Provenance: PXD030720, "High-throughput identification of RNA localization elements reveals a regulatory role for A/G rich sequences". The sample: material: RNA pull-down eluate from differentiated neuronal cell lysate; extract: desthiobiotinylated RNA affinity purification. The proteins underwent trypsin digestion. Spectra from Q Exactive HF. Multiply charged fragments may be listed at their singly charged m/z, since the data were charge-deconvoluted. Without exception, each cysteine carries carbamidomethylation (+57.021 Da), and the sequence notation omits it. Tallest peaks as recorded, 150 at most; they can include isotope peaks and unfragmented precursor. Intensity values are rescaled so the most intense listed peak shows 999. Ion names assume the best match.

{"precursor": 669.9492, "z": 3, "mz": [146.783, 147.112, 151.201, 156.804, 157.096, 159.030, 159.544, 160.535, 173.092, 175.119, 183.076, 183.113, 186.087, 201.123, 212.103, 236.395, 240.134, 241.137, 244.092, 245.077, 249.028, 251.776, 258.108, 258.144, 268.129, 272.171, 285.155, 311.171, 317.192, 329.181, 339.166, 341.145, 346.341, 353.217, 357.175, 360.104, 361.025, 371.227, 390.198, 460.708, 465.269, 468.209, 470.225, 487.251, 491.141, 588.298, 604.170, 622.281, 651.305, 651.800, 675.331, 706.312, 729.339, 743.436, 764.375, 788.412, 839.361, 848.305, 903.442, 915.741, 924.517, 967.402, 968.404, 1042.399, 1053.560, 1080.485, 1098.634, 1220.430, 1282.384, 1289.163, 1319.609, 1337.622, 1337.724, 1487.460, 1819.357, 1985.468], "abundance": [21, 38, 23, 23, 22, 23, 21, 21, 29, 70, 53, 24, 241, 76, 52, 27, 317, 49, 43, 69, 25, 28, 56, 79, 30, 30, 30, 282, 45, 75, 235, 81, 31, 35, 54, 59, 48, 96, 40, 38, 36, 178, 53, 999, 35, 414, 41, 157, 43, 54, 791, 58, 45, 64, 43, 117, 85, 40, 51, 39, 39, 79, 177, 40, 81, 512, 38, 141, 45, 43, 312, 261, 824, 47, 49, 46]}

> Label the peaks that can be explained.
147.112 y1 +K | 390.198 y3 +NE | 487.251 y4 +P | 588.298 y5 +T | 675.331 y6 +S | 788.412 y7 +L | 903.442 y8 +D | 258.108 b3 +EAG | 357.175 b4 +V | 1220.430 b11 | 258.144 y2-H2O | 470.225 y4-NH3 | 183.076 b2-H2O | 339.166 b4-H2O | 468.209 b5-H2O | 173.092 a2 | 329.181 a4 | 341.145 internal PNE | 360.104 internal DDE | 491.141 internal EMDD

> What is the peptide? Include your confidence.
EAGVEMDDEEDLSTPNEK
Assignment confidence: high

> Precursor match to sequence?
The computed m/z is 669.9494; the error is therefore -0.2 ppm.

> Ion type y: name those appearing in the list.
y1, y3, y4, y5, y6, y7 and y8.

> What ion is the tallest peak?
The ion y4 gives the peak at m/z 487.251; it corresponds to the last 4 residues (PNEK), charge 1+.